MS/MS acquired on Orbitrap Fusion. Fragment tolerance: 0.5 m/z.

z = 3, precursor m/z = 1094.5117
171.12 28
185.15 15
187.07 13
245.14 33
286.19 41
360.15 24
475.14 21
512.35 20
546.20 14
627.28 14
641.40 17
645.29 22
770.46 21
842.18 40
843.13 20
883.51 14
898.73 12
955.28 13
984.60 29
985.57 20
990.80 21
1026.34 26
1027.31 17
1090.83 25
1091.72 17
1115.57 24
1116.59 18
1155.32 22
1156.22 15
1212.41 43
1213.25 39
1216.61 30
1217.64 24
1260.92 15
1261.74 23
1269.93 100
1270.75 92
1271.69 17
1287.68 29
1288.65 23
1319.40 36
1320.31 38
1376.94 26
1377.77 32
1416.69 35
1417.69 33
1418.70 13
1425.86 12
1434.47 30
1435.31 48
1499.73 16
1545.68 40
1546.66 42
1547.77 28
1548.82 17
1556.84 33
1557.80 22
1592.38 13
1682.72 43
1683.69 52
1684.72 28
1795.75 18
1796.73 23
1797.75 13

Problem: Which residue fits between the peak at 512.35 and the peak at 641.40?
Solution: Taking the difference yields 129.05, in agreement with glutamate (E), residue mass 129.04.

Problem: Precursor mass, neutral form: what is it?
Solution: 3280.513 Da, calculated as (m/z − 1.00728) × 3.

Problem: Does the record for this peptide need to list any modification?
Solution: Modified: yes (a heavy SILAC label on R29).

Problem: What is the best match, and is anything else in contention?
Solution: VADEDDVDNEEAALLHEEATMTIEELLTR[Label:13C(6)15N(4)] (near certain)

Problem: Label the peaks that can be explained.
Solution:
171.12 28 b2
185.15 15 y1
187.07 13 ?
245.14 33 ?
286.19 41 y2
360.15 24 ?
475.14 21 ?
512.35 20 y4
546.20 14 ?
627.28 14 b6-H2O
641.40 17 y5
645.29 22 b6
770.46 21 y6
842.18 40 y14++
843.13 20 ?
883.51 14 y7
898.73 12 y15++
955.28 13 y16++ or b9-H2O
984.60 29 y8
985.57 20 y8 isotope
990.80 21 y17++
1026.34 26 y18++
1027.31 17 ?
1090.83 25 y19++
1091.72 17 ?
1115.57 24 y9
1116.59 18 y9 isotope
1155.32 22 y20++
1156.22 15 ?
1212.41 43 y21++
1213.25 39 ?
1216.61 30 y10
1217.64 24 y10 isotope
1260.92 15 ?
1261.74 23 ?
1269.93 100 y22++
1270.75 92 ?
1271.69 17 ?
1287.68 29 y11
1288.65 23 y11 isotope
1319.40 36 y23++
1320.31 38 ?
1376.94 26 ?
1377.77 32 ?
1416.69 35 y12
1417.69 33 y12 isotope
1418.70 13 ?
1425.86 12 ?
1434.47 30 y25++
1435.31 48 ?
1499.73 16 ?
1545.68 40 y13
1546.66 42 y13 isotope
1547.77 28 ?
1548.82 17 ?
1556.84 33 ?
1557.80 22 ?
1592.38 13 ?
1682.72 43 y14
1683.69 52 y14 isotope
1684.72 28 ?
1795.75 18 ?
1796.73 23 ?
1797.75 13 ?

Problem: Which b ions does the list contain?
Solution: b2 and b6.

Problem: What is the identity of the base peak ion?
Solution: m/z 1269.93, ion y22++, the last 22 residues (DNEEAALLHEEATMTIEELLTR), charge 2+.

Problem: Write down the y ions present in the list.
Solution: y1, y2, y4, y5, y6, y7, y8, y9, y10, y11, y12, y13, y14, y15, y17, y18, y19, y20, y21, y22, y23 and y25.